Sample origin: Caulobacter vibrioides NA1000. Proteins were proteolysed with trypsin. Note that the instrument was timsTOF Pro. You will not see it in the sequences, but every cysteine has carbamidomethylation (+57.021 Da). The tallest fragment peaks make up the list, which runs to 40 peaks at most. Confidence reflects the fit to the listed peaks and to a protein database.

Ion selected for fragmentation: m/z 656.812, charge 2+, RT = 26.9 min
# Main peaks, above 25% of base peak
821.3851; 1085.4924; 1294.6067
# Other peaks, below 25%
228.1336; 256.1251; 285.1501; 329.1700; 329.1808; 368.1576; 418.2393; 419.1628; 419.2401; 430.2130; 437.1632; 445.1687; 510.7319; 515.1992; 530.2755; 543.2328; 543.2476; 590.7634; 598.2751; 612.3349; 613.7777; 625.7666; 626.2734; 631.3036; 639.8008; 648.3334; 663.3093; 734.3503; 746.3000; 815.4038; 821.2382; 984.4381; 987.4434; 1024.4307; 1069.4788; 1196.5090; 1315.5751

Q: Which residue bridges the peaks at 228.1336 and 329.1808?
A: The spacing comes out at 101.0472. That corresponds to threonine (T), residue mass 101.0477.

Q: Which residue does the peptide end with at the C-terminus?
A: Arginine, written R.

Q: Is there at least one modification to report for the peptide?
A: No, there is none to report.

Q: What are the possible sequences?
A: {"VQTYSADEMIR": "99%"}

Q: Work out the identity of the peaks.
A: 228.1336 (b2), 329.1808 (b3), 419.2401 (y3), 437.1632 (internal YSAD), 530.2755 (y4-H2O), 543.2476 (y9++), 598.2751 (y10-H2O++), 663.3093 (y5), 734.3503 (y6), 821.3851 (y7), 984.4381 (y8), 1085.4924 (y9), 1196.5090 (y10-NH3)

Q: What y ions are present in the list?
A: y3, y5, y6, y7, y8 and y9.

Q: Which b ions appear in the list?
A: b2 and b3.

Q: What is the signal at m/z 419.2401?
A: m/z 419.2401 is identified as y3, representing the last 3 residues (MIR), charge 1+.

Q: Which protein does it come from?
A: Cell envelope integrity protein EipA (eipA, A0A0H3C6G3), residues 78 to 88.